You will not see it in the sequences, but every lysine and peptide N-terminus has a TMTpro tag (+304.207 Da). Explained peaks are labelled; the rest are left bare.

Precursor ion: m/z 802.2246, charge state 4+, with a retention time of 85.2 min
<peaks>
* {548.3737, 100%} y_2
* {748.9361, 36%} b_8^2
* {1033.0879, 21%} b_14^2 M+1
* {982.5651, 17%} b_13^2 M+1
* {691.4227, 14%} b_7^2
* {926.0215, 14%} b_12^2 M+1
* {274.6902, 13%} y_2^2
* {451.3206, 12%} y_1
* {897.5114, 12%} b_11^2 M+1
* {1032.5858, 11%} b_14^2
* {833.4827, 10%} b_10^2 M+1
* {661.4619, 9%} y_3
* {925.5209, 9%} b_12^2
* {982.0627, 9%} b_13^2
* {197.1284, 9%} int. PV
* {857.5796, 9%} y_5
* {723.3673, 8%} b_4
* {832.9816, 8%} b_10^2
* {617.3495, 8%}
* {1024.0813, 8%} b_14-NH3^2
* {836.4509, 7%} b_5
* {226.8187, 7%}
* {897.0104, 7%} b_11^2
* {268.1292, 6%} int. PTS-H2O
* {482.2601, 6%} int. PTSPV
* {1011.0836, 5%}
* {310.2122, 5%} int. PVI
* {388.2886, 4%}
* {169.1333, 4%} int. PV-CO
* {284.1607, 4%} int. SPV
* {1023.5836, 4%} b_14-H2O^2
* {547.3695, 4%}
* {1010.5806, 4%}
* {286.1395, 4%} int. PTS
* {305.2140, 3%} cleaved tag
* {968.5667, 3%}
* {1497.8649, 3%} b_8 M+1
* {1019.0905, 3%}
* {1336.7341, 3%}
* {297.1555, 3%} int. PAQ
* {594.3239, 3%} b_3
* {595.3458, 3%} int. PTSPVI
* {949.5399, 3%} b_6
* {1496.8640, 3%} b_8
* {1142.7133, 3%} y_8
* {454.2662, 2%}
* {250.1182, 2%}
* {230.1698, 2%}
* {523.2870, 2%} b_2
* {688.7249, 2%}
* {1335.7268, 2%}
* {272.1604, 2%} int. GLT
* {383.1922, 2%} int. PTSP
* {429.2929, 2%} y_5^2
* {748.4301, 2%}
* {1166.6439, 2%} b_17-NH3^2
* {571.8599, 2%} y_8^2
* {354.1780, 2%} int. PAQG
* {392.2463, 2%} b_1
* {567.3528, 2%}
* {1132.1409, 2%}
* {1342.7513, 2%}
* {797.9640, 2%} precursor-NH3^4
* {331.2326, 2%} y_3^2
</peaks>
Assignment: SMAELLKDPAQGLTPTSPVIPK (99%)
Modifications: only the fixed ones; Chemical formula: C126[13C]21H248N28[15N]6O41S; Monoisotopic mass: 3204.8614 Da; Share of listed intensity explained: 88%; Species: Bdellovibrio bacteriovorus; Measured neutral mass: 3204.869 Da

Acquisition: Biological source: Bdellovibrio bacteriovorus HD100. Recorded for this sample: strain: HD100 and K-12 MG1655; material: cell pellet; genotype: wild type; medium: Ca/HEPES buffer. Digested with trypsin. Mass spectrometer: Orbitrap Fusion Lumos.